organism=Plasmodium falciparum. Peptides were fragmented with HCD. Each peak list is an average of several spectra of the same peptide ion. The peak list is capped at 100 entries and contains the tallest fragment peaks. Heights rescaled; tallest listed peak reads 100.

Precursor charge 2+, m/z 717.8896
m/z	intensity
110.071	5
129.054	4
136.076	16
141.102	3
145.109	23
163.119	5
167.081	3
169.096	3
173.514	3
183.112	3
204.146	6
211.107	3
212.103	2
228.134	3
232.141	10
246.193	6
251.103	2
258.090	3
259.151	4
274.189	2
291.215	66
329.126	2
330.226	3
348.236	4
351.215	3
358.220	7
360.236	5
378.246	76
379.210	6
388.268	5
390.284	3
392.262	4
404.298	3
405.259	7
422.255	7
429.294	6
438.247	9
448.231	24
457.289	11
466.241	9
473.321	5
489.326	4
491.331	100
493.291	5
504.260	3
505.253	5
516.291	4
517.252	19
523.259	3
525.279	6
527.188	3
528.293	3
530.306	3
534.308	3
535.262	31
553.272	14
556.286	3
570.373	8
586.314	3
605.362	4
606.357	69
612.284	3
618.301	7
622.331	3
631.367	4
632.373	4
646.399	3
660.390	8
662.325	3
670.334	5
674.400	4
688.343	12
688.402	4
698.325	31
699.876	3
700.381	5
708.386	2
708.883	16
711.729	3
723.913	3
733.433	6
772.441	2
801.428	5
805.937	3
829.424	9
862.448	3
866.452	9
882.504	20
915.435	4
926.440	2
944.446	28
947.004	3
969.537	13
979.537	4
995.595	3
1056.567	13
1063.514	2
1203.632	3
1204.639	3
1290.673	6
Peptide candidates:
- [iTRAQ4plex]-SFSSYIDLSK[iTRAQ4plex]: near certain
Mods: an iTRAQ 4-plex tag on the N-terminus and an iTRAQ 4-plex tag on K10 | Calculated monoisotopic mass: 1433.7646 Da | Residues the ladder does not order: Y5-I6
Peak assignments:
- imm Y, 136.076
- whole tag, 145.109
- a1, 204.146
- b1, 232.141
- int. SY, 251.103
- y1-NH3, 274.189
- y1, 291.215
- a2, 351.215
- y2-H2O, 360.236
- y2, 378.246
- b2, 379.210
- a3, 438.247
- b3-H2O, 448.231
- b3, 466.241
- y3-H2O, 473.321
- y3, 491.331
- a4, 525.279
- b4-H2O, 535.262
- b4, 553.272
- y4, 606.357
- b5-H2O, 698.325
- prec-H2O^2, 708.883
- a6, 801.428
- b6, 829.424
- y6, 882.504
- b7-H2O, 926.440
- b7, 944.446
- y7, 969.537
- y8, 1056.567
- y9, 1203.632
- y9 iso1, 1204.639